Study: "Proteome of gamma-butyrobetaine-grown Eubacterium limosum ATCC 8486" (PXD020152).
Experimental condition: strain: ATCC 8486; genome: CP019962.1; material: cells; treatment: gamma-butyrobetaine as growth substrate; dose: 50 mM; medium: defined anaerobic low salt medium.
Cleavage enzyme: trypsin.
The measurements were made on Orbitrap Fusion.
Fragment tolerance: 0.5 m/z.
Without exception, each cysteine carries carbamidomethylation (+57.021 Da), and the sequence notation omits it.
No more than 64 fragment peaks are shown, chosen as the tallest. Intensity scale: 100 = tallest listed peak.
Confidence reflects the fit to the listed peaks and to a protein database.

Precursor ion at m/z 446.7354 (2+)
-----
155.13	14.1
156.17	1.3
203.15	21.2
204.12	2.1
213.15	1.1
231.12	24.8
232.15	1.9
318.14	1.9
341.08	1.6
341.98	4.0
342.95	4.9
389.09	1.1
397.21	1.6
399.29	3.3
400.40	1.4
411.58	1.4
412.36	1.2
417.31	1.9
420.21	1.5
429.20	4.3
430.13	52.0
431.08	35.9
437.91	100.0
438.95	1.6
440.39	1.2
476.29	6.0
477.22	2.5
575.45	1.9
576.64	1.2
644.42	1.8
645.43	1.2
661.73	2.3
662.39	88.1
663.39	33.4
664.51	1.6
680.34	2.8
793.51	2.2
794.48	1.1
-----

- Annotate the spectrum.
  476.29 [y4] | 662.39 [y6] | 793.51 [y7] | 231.12 [b2] | 399.29 [b4-H2O] | 203.15 [a2] | 437.91 [precursor-H2O^2] | 477.22 [y4+i] | 663.39 [y6+i] | 794.48 [y7+i]

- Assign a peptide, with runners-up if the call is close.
  VMSVPTMK, probability 98%

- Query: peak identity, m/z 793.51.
  m/z 793.51 is due to y7, that is, the last 7 residues (MSVPTMK), charge 1+.

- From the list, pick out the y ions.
  y4, y6 and y7.

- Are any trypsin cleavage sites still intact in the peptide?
  Zero missed sites.